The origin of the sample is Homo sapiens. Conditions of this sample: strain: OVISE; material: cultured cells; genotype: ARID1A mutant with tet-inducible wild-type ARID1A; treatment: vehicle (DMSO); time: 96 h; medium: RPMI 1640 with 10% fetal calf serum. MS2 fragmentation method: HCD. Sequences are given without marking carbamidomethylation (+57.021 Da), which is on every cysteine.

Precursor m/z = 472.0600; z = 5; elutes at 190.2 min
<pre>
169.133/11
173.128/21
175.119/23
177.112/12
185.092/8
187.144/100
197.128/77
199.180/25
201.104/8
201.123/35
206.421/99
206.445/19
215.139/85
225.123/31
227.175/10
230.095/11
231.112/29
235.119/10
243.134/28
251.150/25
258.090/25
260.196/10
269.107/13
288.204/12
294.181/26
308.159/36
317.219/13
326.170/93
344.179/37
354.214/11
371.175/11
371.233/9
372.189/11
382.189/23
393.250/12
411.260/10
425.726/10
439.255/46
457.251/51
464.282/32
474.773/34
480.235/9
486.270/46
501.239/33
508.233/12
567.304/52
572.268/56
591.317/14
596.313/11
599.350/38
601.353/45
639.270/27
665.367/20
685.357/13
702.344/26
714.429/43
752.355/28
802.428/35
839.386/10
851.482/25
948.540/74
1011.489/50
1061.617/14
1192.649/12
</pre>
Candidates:
* EITLLSPCLHMLPHLHFGLK: high
PTMs: only the fixed ones; Bonds covered: 14 of 19; Protein: Lysine--tRNA ligase (KARS1, Q15046); Stretches of unproven order: E1-I2, P7-L9, L19-K20
Peaks accounted for: y2 at 260.196, y3 at 317.219, y4 at 464.282, y5 at 601.353, y5+++ at 201.123, y6 at 714.429, y7 at 851.482, y8 at 948.540, y8++ at 474.773, y9 at 1061.617, y10 at 1192.649, y11++ at 665.367, y14+++ at 567.304, y15+++ at 596.313, b2 at 243.134, b3 at 344.179, b2-H2O at 225.123, b3-H2O at 326.170, b4-H2O at 439.255, a2 at 215.139, PCL internal at 371.175, LHM internal at 382.189, LLSP internal at 411.260, PCLH internal at 508.233, PCLHM internal at 639.270, PCLHML internal at 752.355